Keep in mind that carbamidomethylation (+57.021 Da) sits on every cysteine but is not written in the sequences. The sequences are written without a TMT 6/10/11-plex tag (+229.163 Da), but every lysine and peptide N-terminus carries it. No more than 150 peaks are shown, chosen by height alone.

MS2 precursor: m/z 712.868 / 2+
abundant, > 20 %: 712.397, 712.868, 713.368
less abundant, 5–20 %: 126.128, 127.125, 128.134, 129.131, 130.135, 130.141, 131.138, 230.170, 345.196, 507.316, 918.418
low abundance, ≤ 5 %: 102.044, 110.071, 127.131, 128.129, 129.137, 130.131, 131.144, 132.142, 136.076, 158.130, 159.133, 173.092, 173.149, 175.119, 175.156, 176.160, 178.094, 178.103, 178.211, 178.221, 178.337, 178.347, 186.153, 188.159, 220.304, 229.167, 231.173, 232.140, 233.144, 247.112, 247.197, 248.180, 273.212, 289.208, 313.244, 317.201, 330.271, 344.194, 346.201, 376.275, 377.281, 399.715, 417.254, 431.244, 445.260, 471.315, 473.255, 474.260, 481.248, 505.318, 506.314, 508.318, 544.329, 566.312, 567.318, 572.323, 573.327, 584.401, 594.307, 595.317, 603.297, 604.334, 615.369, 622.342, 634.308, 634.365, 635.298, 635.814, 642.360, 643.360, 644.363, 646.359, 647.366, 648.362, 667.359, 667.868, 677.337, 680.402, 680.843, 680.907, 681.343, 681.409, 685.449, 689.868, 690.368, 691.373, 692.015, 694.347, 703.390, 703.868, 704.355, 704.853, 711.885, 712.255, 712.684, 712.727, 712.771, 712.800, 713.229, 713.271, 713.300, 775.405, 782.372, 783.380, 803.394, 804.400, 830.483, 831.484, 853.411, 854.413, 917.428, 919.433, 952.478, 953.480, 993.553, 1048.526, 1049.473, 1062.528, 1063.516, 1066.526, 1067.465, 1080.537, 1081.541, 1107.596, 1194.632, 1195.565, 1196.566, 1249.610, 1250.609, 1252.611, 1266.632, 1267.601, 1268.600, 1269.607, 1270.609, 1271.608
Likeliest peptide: DQVACDMK, near certain
Molecular formula: C53[13C]8H103N13[15N]2O19S2
Monoisotopic mass: 1423.7205 Da
Intensity explained: 62%
Backbone bonds with an ion: 7 of 7
Peak labels: [(376.28, "y1"), (507.32, "y2"), (622.34, "y3"), (782.37, "y4"), (853.41, "y5"), (952.48, "y6"), (1080.54, "y7"), (345.20, "b1"), (473.26, "b2"), (572.32, "b3"), (643.36, "b4"), (803.39, "b5"), (918.42, "b6"), (604.33, "y3-H2O"), (1062.53, "y7-H2O"), (1063.52, "y7-NH3"), (317.20, "a1"), (445.26, "a2"), (544.33, "a3"), (615.37, "a4"), (703.87, "precursor-H2O 2+"), (704.36, "precursor-NH3 2+"), (712.87, "precursor 2+"), (230.17, "cleaved tag"), (126.13, "reporter"), (127.13, "reporter"), (127.13, "reporter"), (128.13, "reporter"), (128.13, "reporter"), (129.13, "reporter"), (129.14, "reporter"), (130.13, "reporter"), (130.14, "reporter"), (130.14, "reporter"), (131.14, "reporter"), (131.14, "reporter"), (132.14, "reporter isotope"), (231.17, "cleaved tag isotope"), (346.20, "b1 isotope"), (377.28, "y1 isotope"), (474.26, "b2 isotope"), (508.32, "y2 isotope"), (573.33, "b3 isotope"), (644.36, "b4 isotope"), (704.85, "precursor-NH3 2+ isotope"), (783.38, "y4 isotope"), (804.40, "b5 isotope"), (854.41, "y5 isotope"), (953.48, "y6 isotope"), (1081.54, "y7 isotope")]

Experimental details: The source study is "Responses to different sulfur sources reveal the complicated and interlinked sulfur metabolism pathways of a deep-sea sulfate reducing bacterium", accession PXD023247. This one is from Oceanidesulfovibrio marinus. Experimental condition: run type: fraction series; strain: CS1; material: cells. Protein digestion was performed with trypsin. MS/MS on Q Exactive Plus, fragmentation by HCD.